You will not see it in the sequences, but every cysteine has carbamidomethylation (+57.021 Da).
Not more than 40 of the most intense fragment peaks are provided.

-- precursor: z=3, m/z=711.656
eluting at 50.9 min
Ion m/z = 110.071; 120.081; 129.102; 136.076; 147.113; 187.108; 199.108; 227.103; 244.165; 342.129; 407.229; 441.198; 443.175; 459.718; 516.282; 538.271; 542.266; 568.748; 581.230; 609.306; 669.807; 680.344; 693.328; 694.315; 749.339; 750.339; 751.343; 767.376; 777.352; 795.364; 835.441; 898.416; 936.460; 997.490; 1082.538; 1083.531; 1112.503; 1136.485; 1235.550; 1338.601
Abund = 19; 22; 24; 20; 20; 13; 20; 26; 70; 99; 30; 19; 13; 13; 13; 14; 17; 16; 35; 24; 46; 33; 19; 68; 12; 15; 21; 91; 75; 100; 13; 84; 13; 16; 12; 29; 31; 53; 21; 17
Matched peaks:
ion	m/z
y1 +K	147.113
y2 +P	244.165
y3 +Y	407.229
y4 +M	538.271
y5 +A	609.306
y6 +A	680.344
y7 +S	767.376
y8 +M	898.416
y9 +V	997.490
y10 +D	1112.503
y12 +PE	1338.601
y12²⁺	669.807
b6	581.230
b7 +I	694.315
b8 +T	795.364
b11 +PED	1136.485
b11²⁺	568.748
b12 +V	1235.550
y1-H2O	129.102
y8-NH3²⁺	441.198
b8-H2O	777.352
int. TP	199.108
int. PE	227.103
int. PED	342.129
int. TPED	443.175
H immonium	110.071
Y immonium	136.076
Rank 1: AAHGDEITPEDVMSAAMYPK
Confidence in the match: 99%
Not ruled out: none found
Mods: none; Monoisotopic mass: 2131.9554 Da; Explained intensity: 84%; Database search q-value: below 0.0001; Precursor neutral mass: 2131.946 Da; Residues the ladder does not order: A1-E6, P9-E10

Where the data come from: Source species: Scophthalmus maximus. Recorded for this sample: material: liver lipid droplets; time: 48 hours post-injection; treatment: PBS injection (control). Peptides were produced with trypsin as the protease. Precursors were fragmented using HCD; instrument: Q Exactive HF.